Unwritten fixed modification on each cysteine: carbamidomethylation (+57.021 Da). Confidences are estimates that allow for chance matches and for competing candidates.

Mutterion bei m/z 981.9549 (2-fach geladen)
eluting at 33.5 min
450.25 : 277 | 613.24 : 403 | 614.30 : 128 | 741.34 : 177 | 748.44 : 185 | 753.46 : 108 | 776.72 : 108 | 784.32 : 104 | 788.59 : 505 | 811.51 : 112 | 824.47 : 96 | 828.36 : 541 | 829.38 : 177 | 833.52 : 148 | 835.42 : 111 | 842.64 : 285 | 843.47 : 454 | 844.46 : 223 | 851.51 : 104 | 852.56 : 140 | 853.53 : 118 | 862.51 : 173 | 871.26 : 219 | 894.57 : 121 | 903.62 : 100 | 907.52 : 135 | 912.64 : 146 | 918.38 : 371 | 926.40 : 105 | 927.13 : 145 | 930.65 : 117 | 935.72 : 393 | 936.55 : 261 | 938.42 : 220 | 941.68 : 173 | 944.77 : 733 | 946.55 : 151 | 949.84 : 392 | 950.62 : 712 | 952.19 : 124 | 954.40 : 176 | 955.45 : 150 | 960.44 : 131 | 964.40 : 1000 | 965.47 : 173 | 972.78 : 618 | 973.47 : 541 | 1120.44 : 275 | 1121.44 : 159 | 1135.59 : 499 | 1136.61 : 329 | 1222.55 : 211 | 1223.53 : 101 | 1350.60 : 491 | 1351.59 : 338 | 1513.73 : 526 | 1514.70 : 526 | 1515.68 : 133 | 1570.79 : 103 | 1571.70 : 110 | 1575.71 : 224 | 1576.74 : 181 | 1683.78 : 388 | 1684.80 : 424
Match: GTTGAPKMVEYSQYGLGM[Oxidation]G
Confidence: high
Modified residues: oxidation on M18 | Observed mass: 1961.895 Da | Termini: one end was not made by the enzyme | Order not fixed by the main ion series: G1-T3, G4-A5, P6-K7, M8-V9, E10-Y11, G17-G19
Peak annotations: y5 (450.25) | y6 (613.24) | y6 13C (614.30) | y7 (741.34) | y14²⁺ (788.59) | y8 (828.36) | y8 13C (829.38) | b16²⁺ (842.64) | b9 (843.47) | b9 13C (844.46) | y16²⁺ (852.56) | b10-H2O (954.40) | precursor-H2O²⁺ (972.78) | y10 (1120.44) | y10 13C (1121.44) | b11 (1135.59) | b11 13C (1136.61) | b12 (1222.55) | b12 13C (1223.53) | y12 (1350.60) | y12 13C (1351.59) | b14 (1513.73) | b14 13C (1514.70) | b15 (1570.79) | b15 13C (1571.70) | y14 (1575.71) | y14 13C (1576.74) | b16 (1683.78) | b16 13C (1684.80)

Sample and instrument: The sample: run type: standard; material: synthetic tryptic peptide pool. Peptides were fragmented with CID and the spectra were recorded on Orbitrap Fusion ETD. Fragment m/z values are accurate only to about 0.5. Sample: chemically synthesised peptides.